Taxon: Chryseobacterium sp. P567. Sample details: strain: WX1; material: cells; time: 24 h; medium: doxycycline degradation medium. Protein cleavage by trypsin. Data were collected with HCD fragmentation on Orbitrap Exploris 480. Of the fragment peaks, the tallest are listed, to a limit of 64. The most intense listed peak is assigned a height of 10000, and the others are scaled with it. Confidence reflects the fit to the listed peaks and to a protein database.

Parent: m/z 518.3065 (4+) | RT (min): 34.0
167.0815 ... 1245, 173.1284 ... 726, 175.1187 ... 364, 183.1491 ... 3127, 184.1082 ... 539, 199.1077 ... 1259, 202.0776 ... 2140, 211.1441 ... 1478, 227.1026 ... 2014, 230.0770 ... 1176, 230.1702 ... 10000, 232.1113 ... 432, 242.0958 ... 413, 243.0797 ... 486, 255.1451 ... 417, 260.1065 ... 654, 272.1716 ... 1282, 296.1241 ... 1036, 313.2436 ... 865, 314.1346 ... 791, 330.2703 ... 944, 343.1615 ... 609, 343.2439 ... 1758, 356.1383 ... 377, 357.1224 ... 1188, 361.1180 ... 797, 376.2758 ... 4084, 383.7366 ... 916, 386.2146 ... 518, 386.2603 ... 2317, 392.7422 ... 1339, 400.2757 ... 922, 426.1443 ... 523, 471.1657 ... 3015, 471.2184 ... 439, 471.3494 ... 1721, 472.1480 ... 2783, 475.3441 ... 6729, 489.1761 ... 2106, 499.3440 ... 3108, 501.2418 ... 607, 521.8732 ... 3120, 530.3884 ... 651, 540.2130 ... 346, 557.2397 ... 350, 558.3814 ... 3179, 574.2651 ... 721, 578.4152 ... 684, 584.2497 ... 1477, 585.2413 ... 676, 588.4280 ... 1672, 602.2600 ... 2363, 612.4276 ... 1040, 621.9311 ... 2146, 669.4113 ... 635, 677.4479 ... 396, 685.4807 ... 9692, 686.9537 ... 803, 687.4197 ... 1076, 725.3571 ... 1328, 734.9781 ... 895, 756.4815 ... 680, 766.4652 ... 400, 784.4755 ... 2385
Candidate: QMNDLPESLK[TMT6plex]PIVK[TMT6plex]
Certainty: 99%
Mods: a TMT 6/10/11-plex tag on K10 and a TMT 6/10/11-plex tag on K14
Molecular formula: C87[13C]8H162N20[15N]2O26S
Calculated mass: 2069.1960 Da
Explained intensity: 75%
Cleavages seen: 10 of 13
From protein: ATP synthase subunit alpha (atpA, A0A5R9PUY3)
Protein positions: 320-333
Neutral mass: 2069.197 Da
Stretches of unproven order: Q1-M2, N3-D4, P6-E7
Identified fragments: cleaved tag = 230.1702, y4 = 685.4807, y2 = 475.3441, y1 = 376.2758, int SLK[TMT6plex] = 558.3814, int LP-CO = 183.1491, y5++ = 521.8732, b4-H2O = 471.1657, b4-NH3 = 472.1480, int PESLK[TMT6plex] = 784.4755, b5 = 602.2600, y7++ = 621.9311, b4 = 489.1761, int PE = 227.1026, y4++ = 343.2439, int LK[TMT6plex] = 471.3494, y3 = 588.4280, int LP = 211.1441, b5-H2O = 584.2497, int PE-CO = 199.1077, b3-NH3 = 357.1224, int ND = 230.0770, int ESLK[TMT6plex] = 687.4197, int PES-H2O = 296.1241, y9++ = 734.9781, int MND = 361.1180, int PES = 314.1346, a5 = 574.2651, y6++ = 578.4152, b2 = 260.1065, int NDL = 343.1615, b2-NH3 = 243.0797, a2 = 232.1113, b2-H2O = 242.0958, y8-H2O++ = 677.4479, b3-H2O = 356.1383